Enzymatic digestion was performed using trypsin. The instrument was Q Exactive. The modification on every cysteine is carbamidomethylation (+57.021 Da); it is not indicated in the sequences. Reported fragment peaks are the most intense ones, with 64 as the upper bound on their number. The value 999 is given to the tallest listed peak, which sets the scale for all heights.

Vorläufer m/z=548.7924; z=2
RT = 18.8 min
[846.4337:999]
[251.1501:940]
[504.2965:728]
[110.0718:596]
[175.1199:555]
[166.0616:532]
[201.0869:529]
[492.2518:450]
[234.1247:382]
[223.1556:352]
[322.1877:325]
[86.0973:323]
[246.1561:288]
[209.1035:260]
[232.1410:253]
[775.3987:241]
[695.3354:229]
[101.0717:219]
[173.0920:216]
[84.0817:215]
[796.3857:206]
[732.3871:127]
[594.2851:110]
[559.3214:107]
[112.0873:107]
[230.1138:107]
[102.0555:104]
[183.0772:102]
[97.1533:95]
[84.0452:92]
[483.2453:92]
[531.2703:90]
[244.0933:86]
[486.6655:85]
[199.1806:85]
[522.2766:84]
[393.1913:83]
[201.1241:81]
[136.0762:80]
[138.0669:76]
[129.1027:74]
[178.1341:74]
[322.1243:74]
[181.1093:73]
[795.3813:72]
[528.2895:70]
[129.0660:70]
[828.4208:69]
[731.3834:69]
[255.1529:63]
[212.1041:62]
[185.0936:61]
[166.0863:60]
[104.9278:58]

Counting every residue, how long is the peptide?
10 residues.

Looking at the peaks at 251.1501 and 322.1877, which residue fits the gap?
For a gap of 71.0376, the match is alanine (A), with residue mass 71.0371.

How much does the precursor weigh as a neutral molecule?
By the relation M = (m/z − 1.00728) × 2, M is 1095.570 Da.

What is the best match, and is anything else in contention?
LHATDEIAAR
P(correct): 99%

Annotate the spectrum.
175.1199 y1, 246.1561 y2, 559.3214 y5, 775.3987 y7, 846.4337 y8, 492.2518 y9++, 251.1501 b2, 322.1877 b3, 828.4208 y8-H2O, 483.2453 y9-H2O++, 223.1556 a2, 173.0920 int. AT, 181.1093 int. HA-CO, 209.1035 int. HA, 84.0452 immonium E-H2O, 86.0973 immonium L/I, 102.0555 immonium E, 110.0718 immonium H, 112.0873 immonium R-NH3

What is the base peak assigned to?
m/z 846.4337 represents y8, namely the last 8 residues (ATDEIAAR), charge 1+.

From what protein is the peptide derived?
Corrinoid adenosyltransferase (Pden_2549, A1B542), residues 50 to 59.

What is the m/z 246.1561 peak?
m/z 246.1561 is assigned as y2, that is, the last 2 residues (AR), charge 1+.

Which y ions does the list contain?
y1, y2, y5, y7, y8 and y9.